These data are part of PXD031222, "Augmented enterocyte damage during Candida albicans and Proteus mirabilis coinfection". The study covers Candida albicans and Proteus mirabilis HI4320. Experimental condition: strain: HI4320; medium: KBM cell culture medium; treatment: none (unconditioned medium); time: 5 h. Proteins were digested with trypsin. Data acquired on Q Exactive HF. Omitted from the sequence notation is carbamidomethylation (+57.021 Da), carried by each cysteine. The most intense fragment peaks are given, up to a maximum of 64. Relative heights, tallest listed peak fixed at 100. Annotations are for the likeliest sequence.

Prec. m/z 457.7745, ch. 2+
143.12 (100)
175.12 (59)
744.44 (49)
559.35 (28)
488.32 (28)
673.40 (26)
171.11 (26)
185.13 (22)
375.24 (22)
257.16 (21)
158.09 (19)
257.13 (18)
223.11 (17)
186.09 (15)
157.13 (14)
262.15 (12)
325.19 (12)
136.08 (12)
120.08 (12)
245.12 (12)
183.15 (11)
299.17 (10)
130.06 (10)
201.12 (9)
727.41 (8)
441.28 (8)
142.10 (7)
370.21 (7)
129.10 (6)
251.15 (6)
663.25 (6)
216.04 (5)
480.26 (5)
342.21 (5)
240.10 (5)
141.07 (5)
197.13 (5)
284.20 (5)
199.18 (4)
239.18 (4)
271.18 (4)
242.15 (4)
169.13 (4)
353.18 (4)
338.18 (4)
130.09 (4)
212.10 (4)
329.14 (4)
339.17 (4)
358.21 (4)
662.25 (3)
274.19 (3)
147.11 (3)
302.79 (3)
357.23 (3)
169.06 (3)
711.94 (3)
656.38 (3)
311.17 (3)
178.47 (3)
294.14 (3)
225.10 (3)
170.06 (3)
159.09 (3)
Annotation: y1+ (175.12); y2+ (262.15); y3+ (375.24); y4+ (488.32); y5+ (559.35); y6+ (673.40); y7+ (744.44); b2+ (171.11); b3+ (242.15); y1-NH3+ (158.09); y2-NH3+ (245.12); y3-H2O+ (357.23); y3-NH3+ (358.21); y5-H2O++ (271.18); y6-NH3+ (656.38); y7-NH3+ (727.41); b4-H2O+ (338.18); b4-NH3+ (339.17); a2+ (143.12); IA-CO internal (157.13); IA internal (185.13); AN internal (186.09); IS internal (201.12); IAN internal (299.17); IANA internal (370.21)
Possible sequences:
1. GIANALISR, probability 99%
PTMs: none
Theoretical neutral mass: 913.5345 Da
Precursor error: -0.1 ppm
Cleavages seen: 7 of 8
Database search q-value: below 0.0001
Species: Proteus mirabilis
Residues whose order the peaks leave open: G1-I2